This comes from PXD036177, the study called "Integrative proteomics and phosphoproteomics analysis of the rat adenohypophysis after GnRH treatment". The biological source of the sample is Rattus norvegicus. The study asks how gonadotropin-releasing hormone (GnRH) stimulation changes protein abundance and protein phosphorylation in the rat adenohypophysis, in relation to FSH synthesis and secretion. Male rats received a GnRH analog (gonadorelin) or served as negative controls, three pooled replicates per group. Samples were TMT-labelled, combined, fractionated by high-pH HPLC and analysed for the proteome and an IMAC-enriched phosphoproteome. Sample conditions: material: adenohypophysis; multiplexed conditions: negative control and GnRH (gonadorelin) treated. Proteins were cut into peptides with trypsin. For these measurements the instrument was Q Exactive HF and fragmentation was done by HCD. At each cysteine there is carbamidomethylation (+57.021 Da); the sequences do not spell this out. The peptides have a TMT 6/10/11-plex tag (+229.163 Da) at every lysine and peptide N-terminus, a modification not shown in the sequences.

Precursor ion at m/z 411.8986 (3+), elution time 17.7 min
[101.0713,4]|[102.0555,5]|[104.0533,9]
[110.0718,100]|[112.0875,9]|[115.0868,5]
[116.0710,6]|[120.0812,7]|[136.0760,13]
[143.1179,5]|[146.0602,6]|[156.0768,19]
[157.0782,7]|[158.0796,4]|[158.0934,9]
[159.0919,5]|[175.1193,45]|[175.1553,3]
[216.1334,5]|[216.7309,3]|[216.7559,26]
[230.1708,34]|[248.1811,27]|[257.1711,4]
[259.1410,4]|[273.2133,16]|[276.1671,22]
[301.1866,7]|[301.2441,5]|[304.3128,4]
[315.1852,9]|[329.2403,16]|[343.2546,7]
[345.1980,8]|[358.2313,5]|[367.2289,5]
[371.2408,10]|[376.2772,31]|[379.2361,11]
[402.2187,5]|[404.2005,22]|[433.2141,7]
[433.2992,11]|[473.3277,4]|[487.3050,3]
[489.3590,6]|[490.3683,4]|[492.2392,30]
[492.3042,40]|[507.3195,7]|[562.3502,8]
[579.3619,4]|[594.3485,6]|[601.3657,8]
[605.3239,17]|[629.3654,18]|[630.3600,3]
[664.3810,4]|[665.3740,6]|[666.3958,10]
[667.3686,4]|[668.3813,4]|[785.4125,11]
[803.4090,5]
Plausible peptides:
1) VYHISETR - 99%
Precursor mass error: +1.9 ppm
Intensity explained: 50%
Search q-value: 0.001
Measured neutral mass: 1232.674 Da
Stretches of unproven order: S5-E6
Annotated peaks: 102.0555 (Imm-E), 110.0718 (Imm-H), 112.0875 (Imm-R-NH3), 136.0760 (Imm-Y), 158.0934 (y1-NH3), 175.1193 (y1), 230.1708 (cleaved tag), 259.1410 (y2-NH3), 276.1671 (y2), 301.2441 (a1), 315.1852 (b3^2), 329.2403 (b1), 492.2392 (y4), 492.3042 (b2), 601.3657 (a3), 605.3239 (y5), 629.3654 (b3)